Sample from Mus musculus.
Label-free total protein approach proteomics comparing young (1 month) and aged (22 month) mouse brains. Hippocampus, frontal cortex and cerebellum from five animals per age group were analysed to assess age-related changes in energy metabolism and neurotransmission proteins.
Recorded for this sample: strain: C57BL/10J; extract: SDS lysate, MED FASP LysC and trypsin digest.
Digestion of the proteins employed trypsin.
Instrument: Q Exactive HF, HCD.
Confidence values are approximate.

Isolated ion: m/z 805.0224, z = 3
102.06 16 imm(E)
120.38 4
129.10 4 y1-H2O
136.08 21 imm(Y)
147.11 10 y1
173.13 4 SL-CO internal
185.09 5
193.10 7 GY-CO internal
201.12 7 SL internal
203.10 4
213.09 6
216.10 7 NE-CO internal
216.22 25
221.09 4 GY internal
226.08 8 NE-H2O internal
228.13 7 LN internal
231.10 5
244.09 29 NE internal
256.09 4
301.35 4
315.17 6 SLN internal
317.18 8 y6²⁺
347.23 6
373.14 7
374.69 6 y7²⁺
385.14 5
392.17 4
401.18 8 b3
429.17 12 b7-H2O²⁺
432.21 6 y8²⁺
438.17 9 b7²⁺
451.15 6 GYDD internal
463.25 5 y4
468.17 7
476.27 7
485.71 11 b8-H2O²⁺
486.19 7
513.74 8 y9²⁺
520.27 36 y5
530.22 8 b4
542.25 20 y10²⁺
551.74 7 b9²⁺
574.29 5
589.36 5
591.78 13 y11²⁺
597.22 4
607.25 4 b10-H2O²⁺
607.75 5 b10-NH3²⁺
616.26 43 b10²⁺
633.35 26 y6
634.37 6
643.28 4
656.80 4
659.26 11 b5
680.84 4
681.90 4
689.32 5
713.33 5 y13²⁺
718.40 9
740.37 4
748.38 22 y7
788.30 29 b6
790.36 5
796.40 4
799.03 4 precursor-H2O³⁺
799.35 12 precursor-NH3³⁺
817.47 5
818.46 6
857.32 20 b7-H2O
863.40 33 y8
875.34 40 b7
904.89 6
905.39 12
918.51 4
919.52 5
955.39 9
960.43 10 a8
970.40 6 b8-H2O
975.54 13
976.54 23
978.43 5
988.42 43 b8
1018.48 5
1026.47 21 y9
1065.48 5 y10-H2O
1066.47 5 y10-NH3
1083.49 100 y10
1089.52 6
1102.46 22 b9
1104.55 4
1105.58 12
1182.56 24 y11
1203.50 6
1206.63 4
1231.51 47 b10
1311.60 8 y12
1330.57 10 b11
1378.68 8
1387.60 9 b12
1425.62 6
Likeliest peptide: REDEEESLNEVGYDDIGGCRK (0.99)
Chemical formula: C97H153N29O41S | Matched intensity: 74% | Backbone bonds with an ion: 16 of 20 | Protein: Transitional endoplasmic reticulum ATPase (Vcp, Q01853) | Location: 191-211 | Measured neutral mass: 2412.045 Da